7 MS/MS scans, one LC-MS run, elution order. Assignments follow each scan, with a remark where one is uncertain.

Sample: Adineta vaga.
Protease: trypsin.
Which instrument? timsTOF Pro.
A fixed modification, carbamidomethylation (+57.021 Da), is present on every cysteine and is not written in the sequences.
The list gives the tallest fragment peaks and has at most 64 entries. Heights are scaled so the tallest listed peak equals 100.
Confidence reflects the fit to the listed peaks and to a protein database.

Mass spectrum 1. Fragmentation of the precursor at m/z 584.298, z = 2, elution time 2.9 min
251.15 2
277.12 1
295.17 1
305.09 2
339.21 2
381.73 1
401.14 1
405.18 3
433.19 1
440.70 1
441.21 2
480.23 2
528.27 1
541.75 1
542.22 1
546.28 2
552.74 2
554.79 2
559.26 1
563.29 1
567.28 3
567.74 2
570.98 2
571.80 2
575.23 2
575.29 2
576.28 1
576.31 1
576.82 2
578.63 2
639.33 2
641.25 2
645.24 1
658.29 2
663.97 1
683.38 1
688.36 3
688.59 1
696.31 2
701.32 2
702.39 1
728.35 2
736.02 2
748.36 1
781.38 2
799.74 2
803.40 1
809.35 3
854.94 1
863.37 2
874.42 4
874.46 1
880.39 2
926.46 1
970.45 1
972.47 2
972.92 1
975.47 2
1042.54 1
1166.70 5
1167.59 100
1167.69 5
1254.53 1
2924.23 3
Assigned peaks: 688.36 = y6 | 803.40 = y7 +D | 874.42 = y8 +A | 480.23 = b4 | 809.35 = b7 +AEE | 405.18 = b7++ | 880.39 = b8 +A | 440.70 = b8++ | 863.37 = b8-NH3 | 975.47 = b9-H2O | 575.29 = prec-H2O++ | 1167.59 = prec
Top candidate: HRADAEEAIR
Confidence in the match: 90%
Calculated monoisotopic mass: 1166.5792 Da; Cleavages seen: 5 of 9

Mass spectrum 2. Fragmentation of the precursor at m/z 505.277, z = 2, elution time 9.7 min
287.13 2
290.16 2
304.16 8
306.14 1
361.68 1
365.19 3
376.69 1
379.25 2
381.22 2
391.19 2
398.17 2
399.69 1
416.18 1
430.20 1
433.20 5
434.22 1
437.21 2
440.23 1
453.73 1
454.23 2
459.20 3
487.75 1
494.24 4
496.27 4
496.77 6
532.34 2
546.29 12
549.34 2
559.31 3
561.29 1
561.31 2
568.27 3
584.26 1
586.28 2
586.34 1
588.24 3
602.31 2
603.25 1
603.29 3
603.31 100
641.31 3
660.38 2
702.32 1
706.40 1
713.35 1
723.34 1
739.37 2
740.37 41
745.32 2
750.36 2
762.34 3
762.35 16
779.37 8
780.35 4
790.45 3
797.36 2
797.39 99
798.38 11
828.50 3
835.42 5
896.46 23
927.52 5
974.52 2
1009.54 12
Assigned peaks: 304.16 = y2 +ER | 433.20 = y3 +E | 546.29 = y4 +I | 603.31 = y5 +G | 740.37 = y6 +H | 797.39 = y7 +G | 896.46 = y8 +V | 706.40 = b7 | 835.42 = b8 +E | 287.13 = y2-NH3 | 416.18 = y3-NH3 | 586.28 = y5-NH3 | 723.34 = y6-NH3 | 361.68 = y6-H2O++ | 780.35 = y7-NH3 | 496.27 = prec-H2O++ | 496.77 = prec-NH3++ | 1009.54 = prec | 365.19 = int. GHGI | 437.21 = int. HGIE
Top candidate: LVGHGIEER
Confidence in the match: 99%
Calculated monoisotopic mass: 1008.5352 Da; Cleavages seen: 8 of 8

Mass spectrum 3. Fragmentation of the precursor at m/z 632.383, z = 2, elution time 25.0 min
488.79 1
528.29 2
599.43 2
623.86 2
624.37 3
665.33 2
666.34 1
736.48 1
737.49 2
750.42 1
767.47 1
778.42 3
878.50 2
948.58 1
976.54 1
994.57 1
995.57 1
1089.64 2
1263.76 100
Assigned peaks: 599.43 = y5 | 736.48 = y6 +H | 994.57 = y8 +EE | 528.29 = b4 | 665.33 = b5 +H | 778.42 = b6 +I | 976.54 = b8 +VV | 488.79 = b8++ | 1089.64 = b9 +L | 750.42 = a6 | 623.86 = prec-NH3++ | 1263.76 = prec | 624.37 = prec-NH3++ 13C | 995.57 = y8 13C
Top candidate: LREEHIVVLR
Confidence in the match: 90%
Calculated monoisotopic mass: 1262.7459 Da; Cleavages seen: 6 of 9

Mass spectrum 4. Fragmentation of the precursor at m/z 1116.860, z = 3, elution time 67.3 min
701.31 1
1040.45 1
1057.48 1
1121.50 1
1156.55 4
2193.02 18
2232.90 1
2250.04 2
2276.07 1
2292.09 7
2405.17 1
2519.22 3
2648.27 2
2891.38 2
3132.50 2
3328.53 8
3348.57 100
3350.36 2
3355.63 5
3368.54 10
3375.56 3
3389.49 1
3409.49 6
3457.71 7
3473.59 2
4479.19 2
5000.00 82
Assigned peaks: 2193.02 = y19 | 2292.09 = y20 +V | 2405.17 = y21 +I | 2519.22 = y22 +N | 2648.27 = y23 +E | 3132.50 = y27 | 701.31 = b6 | 1057.48 = b9 +ENI | 1156.55 = b10 +V | 1040.45 = b9-NH3 | 3348.57 = prec
Top candidate: SELENQENIVPDYSLSQSTLMDHSQLSQR
Confidence in the match: 60%

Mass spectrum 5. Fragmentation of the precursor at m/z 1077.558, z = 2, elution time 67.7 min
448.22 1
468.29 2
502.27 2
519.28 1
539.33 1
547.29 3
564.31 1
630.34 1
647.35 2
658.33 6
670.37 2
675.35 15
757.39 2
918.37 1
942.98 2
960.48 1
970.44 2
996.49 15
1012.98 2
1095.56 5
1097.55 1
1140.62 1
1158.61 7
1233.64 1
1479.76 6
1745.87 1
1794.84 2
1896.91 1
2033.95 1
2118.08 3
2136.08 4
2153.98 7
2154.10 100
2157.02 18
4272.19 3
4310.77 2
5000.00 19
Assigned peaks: 468.29 = y4 | 539.33 = y5 +A | 670.37 = y6 +M | 996.49 = y10 | 1095.56 = y11 +V | 1479.76 = y15 | 942.98 = y18++ +NYQ | 547.29 = b5 | 675.35 = b6 +Q | 960.48 = b9 +PTS | 1158.61 = b11 +VV | 658.33 = b6-NH3 | 1140.62 = b11-H2O | 647.35 = a6 | 2154.10 = prec | 448.22 = int. GINY
Top candidate: VGINYQPTSVVPGGDMAPVPR
Confidence in the match: 90%
Calculated monoisotopic mass: 2153.0939 Da; Cleavages seen: 9 of 20

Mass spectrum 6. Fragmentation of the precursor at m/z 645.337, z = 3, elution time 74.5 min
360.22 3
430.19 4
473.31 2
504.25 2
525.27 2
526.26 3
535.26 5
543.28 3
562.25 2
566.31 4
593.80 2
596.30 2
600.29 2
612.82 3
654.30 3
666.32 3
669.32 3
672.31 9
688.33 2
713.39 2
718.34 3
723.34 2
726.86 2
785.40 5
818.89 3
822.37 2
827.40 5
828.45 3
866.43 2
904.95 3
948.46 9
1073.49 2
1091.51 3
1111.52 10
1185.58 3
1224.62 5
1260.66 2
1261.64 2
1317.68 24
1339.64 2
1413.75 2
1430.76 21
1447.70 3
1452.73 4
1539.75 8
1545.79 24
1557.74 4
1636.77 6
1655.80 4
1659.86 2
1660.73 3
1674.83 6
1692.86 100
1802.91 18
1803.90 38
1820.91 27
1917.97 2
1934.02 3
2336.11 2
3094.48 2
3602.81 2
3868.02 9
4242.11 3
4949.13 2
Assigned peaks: 360.22 = y3 +NVK | 473.31 = y4 +L | 828.45 = y7 +PEE | 566.31 = y9++ +FR | 1260.66 = y10 +E | 1317.68 = y11 +G | 1430.76 = y12 +I | 1545.79 = y13 +D | 1692.86 = y14 +F | 1820.91 = y15 +Q | 504.25 = b4 | 713.39 = y6-H2O | 1413.75 = y12-NH3 | 1674.83 = y14-H2O | 1802.91 = y15-H2O | 1803.90 = y15-NH3 | 593.80 = b10-NH3++
Top candidate: IQFDIGEFRPEELNVK
Confidence in the match: 99%
Calculated monoisotopic mass: 1932.9945 Da; Cleavages seen: 10 of 15

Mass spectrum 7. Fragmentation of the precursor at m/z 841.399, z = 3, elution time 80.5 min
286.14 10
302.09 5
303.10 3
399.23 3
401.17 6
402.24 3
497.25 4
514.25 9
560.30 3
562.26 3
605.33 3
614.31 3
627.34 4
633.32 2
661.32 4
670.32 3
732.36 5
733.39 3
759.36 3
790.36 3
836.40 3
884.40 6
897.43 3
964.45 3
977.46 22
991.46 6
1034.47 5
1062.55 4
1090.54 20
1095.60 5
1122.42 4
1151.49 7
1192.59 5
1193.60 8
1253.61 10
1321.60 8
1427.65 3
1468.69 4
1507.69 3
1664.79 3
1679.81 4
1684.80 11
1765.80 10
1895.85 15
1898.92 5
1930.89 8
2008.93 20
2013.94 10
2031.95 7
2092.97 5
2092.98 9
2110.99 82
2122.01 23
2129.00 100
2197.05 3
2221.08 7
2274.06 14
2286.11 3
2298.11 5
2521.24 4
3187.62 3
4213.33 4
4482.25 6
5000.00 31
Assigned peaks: 633.32 = y4 | 991.46 = y8 | 1151.49 = y9 +C | 1321.60 = y11 +GI | 1507.69 = y13 +SV | 1895.85 = y16 +EMQ | 2008.93 = y17 +I | 2122.01 = y18 +L | 2221.08 = y19 +V | 302.09 = b3 +DGE | 401.17 = b4 +V | 514.25 = b5 +L | 627.34 = b6 +I
Top candidate: DGEVLIEMQSVGICGSDVHYWK
Confidence in the match: 60%
Next best: DGEVLLEMQSVGICGSDVHYWK - 30%